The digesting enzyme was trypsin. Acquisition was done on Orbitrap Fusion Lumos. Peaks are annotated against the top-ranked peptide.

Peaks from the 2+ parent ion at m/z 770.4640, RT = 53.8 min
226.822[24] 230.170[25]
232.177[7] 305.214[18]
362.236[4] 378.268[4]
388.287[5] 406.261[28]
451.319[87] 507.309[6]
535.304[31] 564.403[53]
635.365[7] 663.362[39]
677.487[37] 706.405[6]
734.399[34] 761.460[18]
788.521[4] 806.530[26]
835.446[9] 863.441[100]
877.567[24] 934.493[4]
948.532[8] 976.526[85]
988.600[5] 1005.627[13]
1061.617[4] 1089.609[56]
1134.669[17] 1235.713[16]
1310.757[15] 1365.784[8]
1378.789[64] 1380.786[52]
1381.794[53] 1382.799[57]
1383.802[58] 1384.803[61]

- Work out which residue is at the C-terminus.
  Lysine, i.e. K.

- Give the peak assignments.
  451.319 is y1; 564.403 is y2; 677.487 is y3; 806.530 is y4; 877.567 is y5; 1005.627 is y6; 1134.669 is y7; 406.261 is b1; 535.304 is b2; 663.362 is b3; 734.399 is b4; 863.441 is b5; 976.526 is b6; 1089.609 is b7; 788.521 is y4-H2O; 988.600 is y6-NH3; 378.268 is a1; 507.309 is a2; 635.365 is a3; 706.405 is a4; 835.446 is a5; 948.532 is a6; 1061.617 is a7; 761.460 is p-H2O++; 305.214 is whole tag

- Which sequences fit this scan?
  * (+304.21)-TEQAEIIK(+304.21)	99%

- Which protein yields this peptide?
  oxoglutarate dehydrogenase (succinyl-transferring) (sucA, Q6MJP2), residues 889 to 896.

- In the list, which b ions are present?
  b1, b2, b3, b4, b5, b6 and b7.